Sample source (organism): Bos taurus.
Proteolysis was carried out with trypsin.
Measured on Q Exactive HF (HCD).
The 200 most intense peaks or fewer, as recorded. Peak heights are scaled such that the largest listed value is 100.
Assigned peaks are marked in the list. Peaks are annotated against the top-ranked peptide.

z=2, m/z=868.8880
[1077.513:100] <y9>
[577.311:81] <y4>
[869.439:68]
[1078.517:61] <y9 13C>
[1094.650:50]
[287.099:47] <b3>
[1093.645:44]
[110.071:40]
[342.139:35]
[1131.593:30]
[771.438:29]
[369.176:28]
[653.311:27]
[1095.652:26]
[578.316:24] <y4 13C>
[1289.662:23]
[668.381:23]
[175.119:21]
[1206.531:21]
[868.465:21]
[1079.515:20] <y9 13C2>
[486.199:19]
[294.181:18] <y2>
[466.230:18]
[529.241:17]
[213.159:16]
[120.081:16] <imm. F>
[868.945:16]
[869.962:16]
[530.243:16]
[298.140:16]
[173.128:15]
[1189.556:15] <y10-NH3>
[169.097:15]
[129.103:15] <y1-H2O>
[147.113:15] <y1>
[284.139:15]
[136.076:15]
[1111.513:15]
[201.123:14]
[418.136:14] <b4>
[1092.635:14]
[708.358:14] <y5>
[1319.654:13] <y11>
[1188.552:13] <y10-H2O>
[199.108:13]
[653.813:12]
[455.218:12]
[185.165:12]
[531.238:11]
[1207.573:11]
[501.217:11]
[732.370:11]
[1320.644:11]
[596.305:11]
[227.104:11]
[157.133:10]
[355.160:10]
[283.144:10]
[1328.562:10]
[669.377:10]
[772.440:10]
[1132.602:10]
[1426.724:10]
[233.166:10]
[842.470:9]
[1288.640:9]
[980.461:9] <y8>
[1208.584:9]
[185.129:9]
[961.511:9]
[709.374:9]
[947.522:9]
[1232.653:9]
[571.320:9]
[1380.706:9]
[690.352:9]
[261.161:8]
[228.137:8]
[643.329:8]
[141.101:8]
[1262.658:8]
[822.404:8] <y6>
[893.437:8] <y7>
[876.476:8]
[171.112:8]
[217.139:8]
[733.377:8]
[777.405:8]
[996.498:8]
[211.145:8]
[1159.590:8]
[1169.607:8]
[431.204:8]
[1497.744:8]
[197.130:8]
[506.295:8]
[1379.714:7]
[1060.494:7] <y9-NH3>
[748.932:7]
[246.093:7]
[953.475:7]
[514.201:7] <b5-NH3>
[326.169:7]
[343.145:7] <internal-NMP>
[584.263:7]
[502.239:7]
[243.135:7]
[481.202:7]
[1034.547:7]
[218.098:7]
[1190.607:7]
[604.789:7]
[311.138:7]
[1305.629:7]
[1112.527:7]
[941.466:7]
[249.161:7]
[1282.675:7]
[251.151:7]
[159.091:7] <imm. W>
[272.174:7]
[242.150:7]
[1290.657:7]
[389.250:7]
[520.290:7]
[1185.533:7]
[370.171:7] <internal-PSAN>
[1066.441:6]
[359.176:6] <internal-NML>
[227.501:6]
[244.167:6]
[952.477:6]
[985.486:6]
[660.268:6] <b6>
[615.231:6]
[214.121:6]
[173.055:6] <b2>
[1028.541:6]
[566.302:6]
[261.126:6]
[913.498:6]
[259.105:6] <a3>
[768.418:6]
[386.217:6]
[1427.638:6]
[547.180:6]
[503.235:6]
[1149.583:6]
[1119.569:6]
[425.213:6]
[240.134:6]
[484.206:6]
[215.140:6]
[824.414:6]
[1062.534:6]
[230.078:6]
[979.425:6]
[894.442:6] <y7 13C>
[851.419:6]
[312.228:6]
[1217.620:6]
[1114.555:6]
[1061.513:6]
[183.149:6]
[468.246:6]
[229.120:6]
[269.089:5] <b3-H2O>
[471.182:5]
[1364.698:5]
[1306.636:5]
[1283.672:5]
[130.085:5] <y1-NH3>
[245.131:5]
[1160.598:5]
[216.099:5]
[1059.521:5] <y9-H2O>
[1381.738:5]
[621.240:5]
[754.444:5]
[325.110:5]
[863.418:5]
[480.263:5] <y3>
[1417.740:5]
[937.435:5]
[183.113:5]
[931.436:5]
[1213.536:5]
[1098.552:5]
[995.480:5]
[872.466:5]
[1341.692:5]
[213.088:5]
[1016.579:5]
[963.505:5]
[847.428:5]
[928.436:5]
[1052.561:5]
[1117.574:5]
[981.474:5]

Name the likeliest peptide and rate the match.
GDNMLEPSANMPWFK
Probability: 0.99
Other possibilities: n/a

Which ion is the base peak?
At m/z 1077.513 the ion is y9, which denotes the last 9 residues (PSANMPWFK), charge 1+.

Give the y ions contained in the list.
y1, y2, y3, y4, y5, y6, y7, y8, y9 and y11.